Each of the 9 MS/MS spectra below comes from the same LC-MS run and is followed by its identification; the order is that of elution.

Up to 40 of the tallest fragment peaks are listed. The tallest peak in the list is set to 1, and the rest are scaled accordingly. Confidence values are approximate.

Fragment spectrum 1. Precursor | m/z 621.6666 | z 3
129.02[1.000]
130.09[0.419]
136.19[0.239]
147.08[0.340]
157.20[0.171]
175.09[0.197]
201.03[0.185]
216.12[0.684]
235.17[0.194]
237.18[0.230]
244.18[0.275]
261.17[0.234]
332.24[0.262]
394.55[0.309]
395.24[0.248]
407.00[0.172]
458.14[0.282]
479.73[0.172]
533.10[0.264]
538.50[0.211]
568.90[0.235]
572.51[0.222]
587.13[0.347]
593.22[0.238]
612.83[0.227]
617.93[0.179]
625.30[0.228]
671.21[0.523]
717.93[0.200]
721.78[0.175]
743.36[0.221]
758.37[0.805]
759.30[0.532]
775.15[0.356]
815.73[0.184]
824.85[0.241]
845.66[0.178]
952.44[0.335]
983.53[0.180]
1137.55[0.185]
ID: TNVNGGAIALGHPLAASGSR
Confidence in the match: 90%
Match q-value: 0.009 | Protein match: Acaa2-prov protein (acaa2.L, Q7ZTL1) | Location: 341-360
Fragment matches: y1 175.09, y8 758.37, y10 952.44, y11 2+ 533.10, y12 2+ 568.90, y13 2+ 625.30, y16 2+ 717.93, y17 2+ 775.15, y18 2+ 824.85, b2 216.12, a5 458.14

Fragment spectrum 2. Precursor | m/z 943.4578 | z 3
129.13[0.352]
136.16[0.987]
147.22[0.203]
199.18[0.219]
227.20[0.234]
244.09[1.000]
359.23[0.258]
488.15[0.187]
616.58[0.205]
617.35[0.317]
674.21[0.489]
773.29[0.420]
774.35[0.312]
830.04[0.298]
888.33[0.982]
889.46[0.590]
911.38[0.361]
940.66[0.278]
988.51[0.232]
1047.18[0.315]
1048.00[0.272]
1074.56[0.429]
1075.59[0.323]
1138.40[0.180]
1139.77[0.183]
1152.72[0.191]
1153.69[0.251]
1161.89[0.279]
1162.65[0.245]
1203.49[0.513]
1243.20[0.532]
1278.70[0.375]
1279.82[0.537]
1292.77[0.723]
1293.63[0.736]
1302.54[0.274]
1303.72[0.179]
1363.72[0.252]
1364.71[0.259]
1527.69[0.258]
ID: ILSVSQHPDADSLYVESVDVGEESPR
Confidence in the match: 90%
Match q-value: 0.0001 | Protein match: Tyrosine--tRNA ligase (yars1.L, A0A1L8HFS5) | Location: 374-399
Fragment matches: y3 359.23, y4 488.15, y5 617.35, y6 674.21, y7 773.29, y8 888.33, y10 1074.56, y11 1203.49, y12 1302.54, b2 227.20, b13 1363.72, b22-H2O 2+ 1161.89, a2 199.18, Y immonium 136.16, y8 isotope 889.46, y10 isotope 1075.59, y12 isotope 1303.72, b13 isotope 1364.71

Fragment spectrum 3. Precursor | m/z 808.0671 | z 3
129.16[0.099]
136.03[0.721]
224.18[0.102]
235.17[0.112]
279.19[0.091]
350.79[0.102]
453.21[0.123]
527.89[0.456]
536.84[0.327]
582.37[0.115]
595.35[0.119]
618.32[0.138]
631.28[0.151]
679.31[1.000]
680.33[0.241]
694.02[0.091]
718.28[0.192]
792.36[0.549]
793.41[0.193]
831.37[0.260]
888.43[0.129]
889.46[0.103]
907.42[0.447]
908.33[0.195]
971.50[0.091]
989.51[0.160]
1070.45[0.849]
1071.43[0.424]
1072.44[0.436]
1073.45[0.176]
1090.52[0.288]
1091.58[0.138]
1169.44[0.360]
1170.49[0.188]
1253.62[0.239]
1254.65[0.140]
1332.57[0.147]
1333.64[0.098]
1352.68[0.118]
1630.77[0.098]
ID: RFQAQSLGTTYVYDIPEMFR
Confidence in the match: 99%
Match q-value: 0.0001
Fragment matches: y3 453.21, y4 582.37, y5 679.31, y6 792.36, y7 907.42, y8 1070.45, y9 1169.44, y10 1332.57, b5 631.28, b6 718.28, b7 831.37, b8 888.43, b9 989.51, b10 1090.52, b11 1253.62, b12 1352.68, b14 1630.77, b6-H2O 2+ 350.79, b9-H2O 971.50, b10-H2O 2+ 536.84, b11-H2O 2+ 618.32, a1 129.16, Y immonium 136.03, y5 isotope 680.33, y6 isotope 793.41, y7 isotope 908.33, y8 isotope 1071.43, b10 isotope 1091.58, y9 isotope 1170.49, b11 isotope 1254.65, y10 isotope 1333.64

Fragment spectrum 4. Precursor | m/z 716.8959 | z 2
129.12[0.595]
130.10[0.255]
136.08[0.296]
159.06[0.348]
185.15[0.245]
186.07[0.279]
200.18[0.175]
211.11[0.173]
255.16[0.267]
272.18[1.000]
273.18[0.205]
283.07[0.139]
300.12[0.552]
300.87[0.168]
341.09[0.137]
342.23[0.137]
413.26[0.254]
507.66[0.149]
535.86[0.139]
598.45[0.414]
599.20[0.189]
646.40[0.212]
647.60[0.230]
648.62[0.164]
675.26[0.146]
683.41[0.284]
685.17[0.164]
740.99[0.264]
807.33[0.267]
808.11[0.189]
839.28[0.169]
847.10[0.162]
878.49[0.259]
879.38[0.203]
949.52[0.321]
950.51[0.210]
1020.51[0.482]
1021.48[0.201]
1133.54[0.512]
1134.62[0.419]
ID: WLLAAAGVEFVEK
Confidence in the match: 99%
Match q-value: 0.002
Fragment matches: y7 807.33, y8 878.49, y9 949.52, y10 1020.51, y11 1133.54, b2 300.12, b3 413.26, b7 683.41, y1-H2O 129.12, a2 272.18, y9 isotope 950.51, y10 isotope 1021.48, y11 isotope 1134.62

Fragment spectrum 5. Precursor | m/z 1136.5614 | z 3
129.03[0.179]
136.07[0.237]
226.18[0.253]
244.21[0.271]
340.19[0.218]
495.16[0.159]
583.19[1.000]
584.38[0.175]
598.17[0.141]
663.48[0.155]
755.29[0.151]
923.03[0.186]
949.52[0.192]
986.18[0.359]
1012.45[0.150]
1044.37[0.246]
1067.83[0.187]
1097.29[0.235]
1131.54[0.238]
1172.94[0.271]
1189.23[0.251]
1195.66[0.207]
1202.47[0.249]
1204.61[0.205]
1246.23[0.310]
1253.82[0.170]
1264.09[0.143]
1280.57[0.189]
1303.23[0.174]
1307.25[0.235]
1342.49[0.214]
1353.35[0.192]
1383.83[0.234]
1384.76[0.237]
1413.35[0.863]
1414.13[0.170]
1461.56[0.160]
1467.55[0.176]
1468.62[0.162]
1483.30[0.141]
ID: YDTDFYILDKYPLAVRPFYTMPDPQNPK
Confidence in the match: 90%
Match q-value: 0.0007
Fragment matches: y2 244.21, y5 583.19, y17 2+ 986.18, y18 2+ 1067.83, y19 2+ 1131.54, y20 2+ 1189.23, y23 2+ 1383.83, y23 3+ 923.03, b4 495.16, b21 2+ 1307.25, b23 2+ 1413.35, b24 2+ 1461.56, y1-H2O 129.03, y2-H2O 226.18, y3-H2O 340.19, Y immonium 136.07, y5 isotope 584.38

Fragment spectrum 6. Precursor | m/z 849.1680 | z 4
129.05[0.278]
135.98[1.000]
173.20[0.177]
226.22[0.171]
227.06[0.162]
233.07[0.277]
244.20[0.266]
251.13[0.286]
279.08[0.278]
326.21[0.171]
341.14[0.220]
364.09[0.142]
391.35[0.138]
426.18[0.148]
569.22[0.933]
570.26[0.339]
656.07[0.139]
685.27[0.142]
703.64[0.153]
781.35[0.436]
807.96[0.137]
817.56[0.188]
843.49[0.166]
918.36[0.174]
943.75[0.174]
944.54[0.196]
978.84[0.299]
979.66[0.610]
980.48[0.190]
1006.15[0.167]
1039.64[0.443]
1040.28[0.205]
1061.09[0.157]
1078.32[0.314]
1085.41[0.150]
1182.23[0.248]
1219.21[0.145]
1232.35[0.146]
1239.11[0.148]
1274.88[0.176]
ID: YDTDFYILDKYPLAVRPFYTMPDPNNPK
Confidence in the match: 90%
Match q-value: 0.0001 | Protein match: Aspartate--tRNA ligase, cytoplasmic (dars1.S, Q8AVK0) | Location: 413-440
Fragment matches: y2 244.20, y5 569.22, y7 781.35, y7 2+ 391.35, y21 2+ 1239.11, y26 3+ 1039.64, b2 279.08, b7 918.36, y1-H2O 129.05, y2-H2O 226.22, y3-NH3 341.14, a2 251.13, y20 2+ or b19-H2O 2+ 1182.23, Y immonium 135.98, y5 isotope 570.26

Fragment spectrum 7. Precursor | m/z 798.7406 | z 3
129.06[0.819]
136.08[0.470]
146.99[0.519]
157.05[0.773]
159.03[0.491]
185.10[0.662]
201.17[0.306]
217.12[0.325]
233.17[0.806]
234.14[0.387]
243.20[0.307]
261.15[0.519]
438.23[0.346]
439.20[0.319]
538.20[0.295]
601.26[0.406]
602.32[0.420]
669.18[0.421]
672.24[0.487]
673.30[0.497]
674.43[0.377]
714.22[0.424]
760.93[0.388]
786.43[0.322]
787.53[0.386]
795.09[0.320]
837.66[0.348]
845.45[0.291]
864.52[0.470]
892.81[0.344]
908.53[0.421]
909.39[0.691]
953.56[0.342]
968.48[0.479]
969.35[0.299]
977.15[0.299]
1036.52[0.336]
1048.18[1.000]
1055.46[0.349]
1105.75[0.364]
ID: ALDPERIIGATDSSGELMFLMK
Confidence in the match: 90%
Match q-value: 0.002
Fragment matches: y1 146.99, y4 538.20, y5 669.18, y8 968.48, y9 1055.46, y19 2+ 1048.18, y20 2+ 1105.75, b2 185.10, b8 908.53, b10 1036.52, b14 2+ 714.22, y1-H2O 129.06, a2 157.05, y8 isotope 969.35

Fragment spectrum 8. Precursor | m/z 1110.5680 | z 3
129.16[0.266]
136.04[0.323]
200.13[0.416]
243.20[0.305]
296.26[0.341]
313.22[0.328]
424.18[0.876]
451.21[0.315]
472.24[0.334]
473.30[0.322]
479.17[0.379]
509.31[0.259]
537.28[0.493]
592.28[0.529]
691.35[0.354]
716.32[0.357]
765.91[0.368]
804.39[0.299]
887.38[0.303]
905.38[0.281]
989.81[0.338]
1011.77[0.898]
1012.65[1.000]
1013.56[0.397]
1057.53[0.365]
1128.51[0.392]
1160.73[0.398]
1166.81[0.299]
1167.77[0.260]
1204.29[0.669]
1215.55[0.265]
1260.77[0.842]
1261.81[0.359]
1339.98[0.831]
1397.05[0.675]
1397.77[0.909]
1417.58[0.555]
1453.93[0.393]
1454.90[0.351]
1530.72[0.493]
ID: [Gln->pyro-Glu]-QLAQIDGTLSTIEFQREALENANTNTEVLK
Confidence in the match: 90%
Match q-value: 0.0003
Fragment matches: y7 804.39, y20 2+ 1160.73, y21 2+ 1204.29, y22 2+ 1260.77, y24 2+ 1339.98, y25 2+ 1397.05, y26 2+ 1453.93, b3 296.26, b4 424.18, b5 537.28, y1-H2O 129.16, y11-NH3 1215.55, b7-H2O 691.35, b9-H2O 905.38, a5 509.31

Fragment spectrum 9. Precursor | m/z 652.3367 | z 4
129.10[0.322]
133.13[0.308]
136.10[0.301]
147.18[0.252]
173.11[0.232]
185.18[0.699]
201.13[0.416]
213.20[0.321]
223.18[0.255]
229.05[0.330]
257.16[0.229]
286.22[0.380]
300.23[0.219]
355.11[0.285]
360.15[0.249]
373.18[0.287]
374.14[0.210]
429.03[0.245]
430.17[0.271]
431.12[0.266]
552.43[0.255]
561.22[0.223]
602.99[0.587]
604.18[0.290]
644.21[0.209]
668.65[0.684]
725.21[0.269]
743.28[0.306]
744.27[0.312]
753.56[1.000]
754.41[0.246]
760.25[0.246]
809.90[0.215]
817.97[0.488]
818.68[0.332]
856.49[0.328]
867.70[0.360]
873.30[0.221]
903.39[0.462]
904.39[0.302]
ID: VINDNFGIVEGLMTTVHAFTATQK
Confidence in the match: 90%
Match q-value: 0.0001
Fragment matches: y1 147.18, y8 903.39, y10 2+ 552.43, y11 2+ 602.99, y12 2+ 668.65, y13 2+ 725.21, y14 2+ 753.56, y15 2+ 817.97, y16 2+ 867.70, b2 213.20, b7 760.25, b8 873.30, y1-H2O 129.10, y2-H2O 257.16, y4-NH3 430.17, a2 185.18, b14-H2O 2+ or b7-NH3 743.28, y8 isotope 904.39

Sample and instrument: Derived from Xenopus laevis. Experimental condition: material: egg extract; extract: biotinylated H3.3 N-terminal tail peptide pull-down, streptavidin beads. Digestion of the proteins employed trypsin. Instrument and fragmentation method: Orbitrap Fusion, HCD. Fragment tolerance: 0.5 m/z.